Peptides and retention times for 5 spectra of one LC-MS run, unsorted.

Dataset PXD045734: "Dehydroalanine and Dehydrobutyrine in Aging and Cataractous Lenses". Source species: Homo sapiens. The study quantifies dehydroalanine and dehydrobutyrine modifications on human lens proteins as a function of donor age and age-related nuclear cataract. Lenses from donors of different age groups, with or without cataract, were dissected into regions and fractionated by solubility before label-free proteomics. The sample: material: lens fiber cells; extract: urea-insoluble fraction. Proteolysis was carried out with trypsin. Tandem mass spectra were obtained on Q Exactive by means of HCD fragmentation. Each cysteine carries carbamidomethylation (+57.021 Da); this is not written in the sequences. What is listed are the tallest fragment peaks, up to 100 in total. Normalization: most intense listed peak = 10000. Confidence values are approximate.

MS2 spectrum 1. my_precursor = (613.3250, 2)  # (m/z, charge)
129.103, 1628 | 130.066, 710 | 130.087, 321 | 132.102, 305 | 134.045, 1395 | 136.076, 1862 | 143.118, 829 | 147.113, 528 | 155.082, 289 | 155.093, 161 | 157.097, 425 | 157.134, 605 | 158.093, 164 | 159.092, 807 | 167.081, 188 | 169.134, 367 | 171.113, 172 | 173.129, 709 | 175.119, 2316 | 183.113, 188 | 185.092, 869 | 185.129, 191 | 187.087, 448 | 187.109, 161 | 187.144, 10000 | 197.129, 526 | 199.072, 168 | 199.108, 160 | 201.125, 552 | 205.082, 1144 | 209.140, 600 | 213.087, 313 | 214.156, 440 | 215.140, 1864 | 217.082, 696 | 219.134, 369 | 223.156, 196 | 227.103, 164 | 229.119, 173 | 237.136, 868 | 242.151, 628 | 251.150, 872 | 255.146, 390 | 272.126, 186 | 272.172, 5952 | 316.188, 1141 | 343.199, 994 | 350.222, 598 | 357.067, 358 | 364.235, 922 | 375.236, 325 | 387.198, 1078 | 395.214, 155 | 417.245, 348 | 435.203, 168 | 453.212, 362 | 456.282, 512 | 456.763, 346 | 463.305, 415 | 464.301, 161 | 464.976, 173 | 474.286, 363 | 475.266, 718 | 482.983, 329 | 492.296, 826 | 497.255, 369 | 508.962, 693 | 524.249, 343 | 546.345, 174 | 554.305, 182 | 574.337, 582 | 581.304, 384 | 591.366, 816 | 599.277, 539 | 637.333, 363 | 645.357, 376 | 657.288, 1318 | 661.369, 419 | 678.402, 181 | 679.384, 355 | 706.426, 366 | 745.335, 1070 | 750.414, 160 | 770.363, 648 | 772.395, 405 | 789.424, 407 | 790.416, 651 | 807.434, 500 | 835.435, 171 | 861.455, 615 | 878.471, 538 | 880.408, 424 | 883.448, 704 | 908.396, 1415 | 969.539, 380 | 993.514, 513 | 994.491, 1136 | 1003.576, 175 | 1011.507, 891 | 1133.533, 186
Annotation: 134.05 y1+, 187.14 a2+, 197.13 b2-H2O+, 205.08 y2+, 215.14 b2+, 343.20 b3+, 350.22 internal-IHV, 364.24 internal-IIH, 453.21 internal-HVSE, 456.28 b4+, 463.31 internal-IIHV, 492.30 internal-QIIH, 497.26 y9-H2O++, 657.29 y6+, 706.43 b6+, 770.36 y7+, 883.45 y8+, 994.49 y9-NH3+, 1011.51 y9+
Plausible peptides:
* TLQIIHVSEAD | 0.99
Eluted at 35.2 min

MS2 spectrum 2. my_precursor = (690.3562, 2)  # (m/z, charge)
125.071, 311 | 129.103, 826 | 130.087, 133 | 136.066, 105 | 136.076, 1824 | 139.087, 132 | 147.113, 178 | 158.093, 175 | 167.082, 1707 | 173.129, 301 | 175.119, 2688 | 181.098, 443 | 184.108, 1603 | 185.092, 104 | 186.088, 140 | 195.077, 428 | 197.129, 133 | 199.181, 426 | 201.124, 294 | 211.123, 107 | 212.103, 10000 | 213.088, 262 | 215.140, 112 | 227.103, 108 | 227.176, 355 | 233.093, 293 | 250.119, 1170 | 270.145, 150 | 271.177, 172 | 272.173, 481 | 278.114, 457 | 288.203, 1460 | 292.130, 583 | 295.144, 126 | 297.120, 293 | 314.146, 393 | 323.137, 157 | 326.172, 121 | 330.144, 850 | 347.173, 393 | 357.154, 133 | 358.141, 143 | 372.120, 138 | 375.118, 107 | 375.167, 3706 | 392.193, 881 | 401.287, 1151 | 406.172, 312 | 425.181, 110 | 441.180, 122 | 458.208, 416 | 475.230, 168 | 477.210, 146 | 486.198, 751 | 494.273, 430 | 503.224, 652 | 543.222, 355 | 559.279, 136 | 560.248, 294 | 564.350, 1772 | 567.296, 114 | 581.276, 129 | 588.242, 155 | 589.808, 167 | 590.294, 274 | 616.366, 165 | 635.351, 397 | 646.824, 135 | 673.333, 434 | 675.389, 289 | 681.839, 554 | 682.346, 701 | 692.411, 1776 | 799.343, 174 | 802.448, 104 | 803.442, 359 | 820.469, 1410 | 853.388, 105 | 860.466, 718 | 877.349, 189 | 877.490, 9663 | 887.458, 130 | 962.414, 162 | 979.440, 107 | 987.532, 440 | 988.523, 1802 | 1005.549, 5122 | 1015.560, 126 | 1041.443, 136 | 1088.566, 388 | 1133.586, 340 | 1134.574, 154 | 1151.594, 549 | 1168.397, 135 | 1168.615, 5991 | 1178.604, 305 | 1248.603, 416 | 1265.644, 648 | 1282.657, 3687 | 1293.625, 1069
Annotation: 136.08 imm(Y), 158.09 y1-NH3+, 175.12 y1+, 184.11 a2+, 186.09 internal-QG, 195.08 b2-NH3+, 199.18 internal-LL-CO, 212.10 b2+, 227.18 internal-LL, 250.12 internal-NY-CO, 271.18 y2-NH3+, 278.11 internal-NY, 288.20 y2+, 292.13 internal-YQ, 314.15 internal-QGQ, 347.17 a3+, 357.15 b3-H2O+, 358.14 b3-NH3+, 375.17 b3+, 401.29 y3+, 406.17 internal-NYQ, 475.23 a4+, 477.21 internal-YQGQ, 486.20 b4-NH3+, 503.22 b4+, 543.22 b5-NH3+, 560.25 b5+, 564.35 y4+, 675.39 y5-NH3+, 681.84 precursor-NH3++, 682.35 precursor-NH3++ 13C, 692.41 y5+, 799.34 b7-NH3+, 803.44 y6-NH3+, 820.47 y6+, 860.47 y7-NH3+, 877.49 y7+, 988.52 y8-NH3+, 1005.55 y8+, 1151.59 y9-NH3+, 1168.62 y9+, 1282.66 y10+
Plausible peptides:
* PNYQGQQYLLR | 0.99
Eluted at 32.6 min

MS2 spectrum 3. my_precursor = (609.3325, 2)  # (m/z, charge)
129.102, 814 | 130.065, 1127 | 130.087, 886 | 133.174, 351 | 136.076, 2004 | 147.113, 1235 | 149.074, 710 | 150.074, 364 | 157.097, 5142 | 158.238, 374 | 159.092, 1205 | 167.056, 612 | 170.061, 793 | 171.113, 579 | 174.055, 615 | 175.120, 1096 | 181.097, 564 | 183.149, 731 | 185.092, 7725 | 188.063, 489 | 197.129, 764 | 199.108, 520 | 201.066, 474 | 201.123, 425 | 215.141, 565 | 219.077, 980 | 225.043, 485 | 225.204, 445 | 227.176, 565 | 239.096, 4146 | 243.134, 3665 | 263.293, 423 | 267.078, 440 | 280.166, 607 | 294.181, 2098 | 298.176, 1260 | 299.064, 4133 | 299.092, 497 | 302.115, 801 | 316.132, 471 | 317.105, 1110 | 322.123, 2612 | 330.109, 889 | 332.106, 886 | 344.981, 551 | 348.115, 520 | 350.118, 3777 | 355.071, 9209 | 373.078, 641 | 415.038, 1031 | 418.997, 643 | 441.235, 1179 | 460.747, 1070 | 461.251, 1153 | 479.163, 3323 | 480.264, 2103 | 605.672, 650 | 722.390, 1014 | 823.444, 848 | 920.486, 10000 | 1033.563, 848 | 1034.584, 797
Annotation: 129.10 y1-H2O+, 130.09 y1-NH3+, 147.11 y1+, 157.10 a2+, 159.09 imm(W), 185.09 b2+, 280.17 b3-H2O+, 294.18 y2+, 298.18 b3+, 441.24 internal-PTIE, 460.75 y7++, 461.25 y7++ 13C, 480.26 y3+, 722.39 y5+, 823.44 y6+, 920.49 y7+, 1033.56 y8+
Plausible peptides:
* SPLPTIEWFK | 0.99
Eluted at 46.8 min

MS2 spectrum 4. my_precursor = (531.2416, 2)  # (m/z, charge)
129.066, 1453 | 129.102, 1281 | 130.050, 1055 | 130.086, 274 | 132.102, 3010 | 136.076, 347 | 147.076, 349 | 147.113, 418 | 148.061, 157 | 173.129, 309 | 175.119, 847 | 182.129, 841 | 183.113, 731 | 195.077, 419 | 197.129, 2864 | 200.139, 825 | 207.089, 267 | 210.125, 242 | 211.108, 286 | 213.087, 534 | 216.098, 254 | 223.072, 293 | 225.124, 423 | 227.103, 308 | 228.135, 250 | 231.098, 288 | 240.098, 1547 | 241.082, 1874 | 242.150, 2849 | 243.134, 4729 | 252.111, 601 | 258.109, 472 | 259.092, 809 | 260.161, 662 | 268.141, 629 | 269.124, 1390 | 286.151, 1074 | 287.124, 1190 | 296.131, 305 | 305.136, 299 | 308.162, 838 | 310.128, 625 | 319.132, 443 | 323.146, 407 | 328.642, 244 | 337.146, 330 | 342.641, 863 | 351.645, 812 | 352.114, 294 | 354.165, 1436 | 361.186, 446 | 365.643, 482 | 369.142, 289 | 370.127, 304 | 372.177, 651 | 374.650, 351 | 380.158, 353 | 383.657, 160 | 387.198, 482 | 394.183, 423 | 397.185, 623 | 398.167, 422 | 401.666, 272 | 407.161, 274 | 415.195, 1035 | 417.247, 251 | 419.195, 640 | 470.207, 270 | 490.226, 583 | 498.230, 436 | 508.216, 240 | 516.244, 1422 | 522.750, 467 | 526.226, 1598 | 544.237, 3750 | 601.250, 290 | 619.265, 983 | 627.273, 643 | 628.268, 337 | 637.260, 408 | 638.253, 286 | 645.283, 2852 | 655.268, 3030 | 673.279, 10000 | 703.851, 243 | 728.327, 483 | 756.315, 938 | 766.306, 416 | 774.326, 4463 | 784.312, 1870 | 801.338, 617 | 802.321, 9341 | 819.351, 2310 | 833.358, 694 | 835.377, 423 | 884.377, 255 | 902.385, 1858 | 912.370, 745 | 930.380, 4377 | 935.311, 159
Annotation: 132.10 y1+, 231.10 internal-EE-CO, 240.10 internal-EQ-H2O, 241.08 internal-EE-H2O, 242.15 y2-H2O+, 243.13 y2-NH3+, 258.11 internal-EQ, 259.09 internal-EE, 260.16 y2+, 268.14 b2-H2O+, 269.12 b2-NH3+, 286.15 b2+, 337.15 b5++, 372.18 y3-NH3+, 387.20 a3+, 397.19 b3-H2O+, 398.17 b3-NH3+, 401.67 b6++, 415.20 b3+, 516.24 a4+, 526.23 b4-H2O+, 544.24 b4+, 645.28 a5+, 655.27 b5-H2O+, 673.28 b5+, 774.33 a6+, 784.31 b6-H2O+, 802.32 b6+, 902.39 a7+, 912.37 b7-H2O+, 930.38 b7+
Plausible peptides:
* EREEEEQL | 0.99
Eluted at 22.8 min

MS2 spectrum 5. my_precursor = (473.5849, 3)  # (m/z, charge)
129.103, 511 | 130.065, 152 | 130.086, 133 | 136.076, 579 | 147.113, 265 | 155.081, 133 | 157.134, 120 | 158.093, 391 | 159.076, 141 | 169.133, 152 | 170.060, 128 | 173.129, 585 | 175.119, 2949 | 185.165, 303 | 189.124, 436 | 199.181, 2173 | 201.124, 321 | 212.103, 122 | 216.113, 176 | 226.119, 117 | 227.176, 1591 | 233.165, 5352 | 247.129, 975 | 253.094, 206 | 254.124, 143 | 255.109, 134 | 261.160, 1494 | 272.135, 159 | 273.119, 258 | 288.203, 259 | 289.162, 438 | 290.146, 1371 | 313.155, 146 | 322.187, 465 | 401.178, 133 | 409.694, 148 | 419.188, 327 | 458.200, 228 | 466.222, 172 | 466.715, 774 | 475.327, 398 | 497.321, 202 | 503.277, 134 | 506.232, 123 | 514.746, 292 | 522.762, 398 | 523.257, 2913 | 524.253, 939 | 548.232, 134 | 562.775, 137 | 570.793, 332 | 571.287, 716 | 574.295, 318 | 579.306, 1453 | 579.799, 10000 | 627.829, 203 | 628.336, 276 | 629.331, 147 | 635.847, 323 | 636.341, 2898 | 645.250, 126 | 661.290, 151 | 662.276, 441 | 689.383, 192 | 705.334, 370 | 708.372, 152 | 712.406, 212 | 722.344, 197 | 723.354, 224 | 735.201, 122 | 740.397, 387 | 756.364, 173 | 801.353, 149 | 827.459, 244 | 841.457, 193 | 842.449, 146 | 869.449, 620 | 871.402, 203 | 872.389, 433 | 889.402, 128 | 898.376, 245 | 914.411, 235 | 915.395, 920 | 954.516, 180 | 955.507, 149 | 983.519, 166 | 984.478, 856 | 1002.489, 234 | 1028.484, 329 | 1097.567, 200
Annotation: 158.09 y1-NH3+, 175.12 y1+, 199.18 internal-LL-CO, 227.18 internal-LL, 233.17 a2+, 261.16 b2+, 272.14 y2-H2O+, 273.12 y2-NH3+, 290.15 y2+, 401.18 y3-H2O+, 409.69 y6++, 419.19 y3+, 458.20 y7-NH3++, 466.72 y7++, 497.32 internal-LINR, 514.75 y8-NH3++, 523.26 y8++, 548.23 y4+, 570.79 y9-H2O++, 571.29 y9-NH3++, 579.80 y9++, 627.83 y10-NH3++, 628.34 y10-NH3++ 13C, 636.34 y10++, 645.25 y5-NH3+, 662.28 y5+, 801.35 y6-NH3+, 914.41 y7-H2O+, 915.40 y7-NH3+, 1028.48 y8-NH3+
Plausible peptides:
* FLLINRNEEN[Deamidated]R | 0.98
Eluted at 33.2 min